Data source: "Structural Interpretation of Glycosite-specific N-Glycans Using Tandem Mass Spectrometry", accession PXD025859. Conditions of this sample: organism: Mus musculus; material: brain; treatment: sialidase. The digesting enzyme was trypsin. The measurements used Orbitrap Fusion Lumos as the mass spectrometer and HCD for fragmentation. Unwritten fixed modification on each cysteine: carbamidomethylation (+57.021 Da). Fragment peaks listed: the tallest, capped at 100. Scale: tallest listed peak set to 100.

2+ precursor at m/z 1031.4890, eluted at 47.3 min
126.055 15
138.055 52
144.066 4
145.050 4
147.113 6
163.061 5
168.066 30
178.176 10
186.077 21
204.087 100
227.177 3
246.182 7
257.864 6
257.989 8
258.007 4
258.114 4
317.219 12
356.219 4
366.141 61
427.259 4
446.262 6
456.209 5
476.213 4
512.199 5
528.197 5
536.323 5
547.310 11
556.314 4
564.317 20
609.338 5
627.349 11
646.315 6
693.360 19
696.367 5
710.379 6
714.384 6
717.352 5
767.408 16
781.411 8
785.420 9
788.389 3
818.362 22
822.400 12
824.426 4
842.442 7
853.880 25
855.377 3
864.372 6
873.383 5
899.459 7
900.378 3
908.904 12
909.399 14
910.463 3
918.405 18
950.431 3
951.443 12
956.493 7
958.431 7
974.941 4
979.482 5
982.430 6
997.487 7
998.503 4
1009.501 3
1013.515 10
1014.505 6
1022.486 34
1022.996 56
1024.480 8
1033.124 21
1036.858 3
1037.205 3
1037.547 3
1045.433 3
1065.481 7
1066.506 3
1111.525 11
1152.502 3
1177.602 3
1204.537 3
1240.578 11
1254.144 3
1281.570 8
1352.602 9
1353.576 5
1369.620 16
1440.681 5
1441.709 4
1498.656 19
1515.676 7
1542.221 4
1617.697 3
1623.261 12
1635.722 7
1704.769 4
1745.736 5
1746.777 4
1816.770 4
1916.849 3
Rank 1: LLEAHEEQ[Deamidated]NSEAYTEAVK
Certainty: 0.99
PTMs: deamidation on Q8; Chemical formula: C88H136N22O35; Calculated monoisotopic mass: 2060.9538 Da; Precursor error: +4.7 ppm; Explained intensity: 45%; Bond coverage: 17 of 17; Observed mass: 2060.963 Da; Residues whose order the peaks leave open: none
Peak assignments: y1+ (147.113), y2+ (246.182), y3+ (317.219), y4+ (446.262), y5+ (547.310), y6+ (710.379), y7+ (781.411), y8+ (910.463), y9+ (997.487), y10+ (1111.525), y11+ (1240.578), y12+ (1369.620), y13+ (1498.656), y14+ (1635.722), y14++ (818.362), y15++ (853.880), y16++ (918.405), y17++ (974.941), b2+ (227.177), b3+ (356.219), b4+ (427.259), b5+ (564.317), b6+ (693.360), b7+ (822.400), b8+ (951.443), b9+ (1065.481), b11+ (1281.570), b12+ (1352.602), b13+ (1515.676), b15+ (1745.736), b15++ (873.383), b16+ (1816.770), b16++ (908.904), b17++ (958.431), y9-H2O+ (979.482), y14-H2O+ (1617.697), y16-H2O++ (909.399), b15-H2O++ (864.372), b16-NH3++ (900.378), a5+ (536.323), parent-H2O++ (1022.486), parent-H2O++ isotope (1022.996)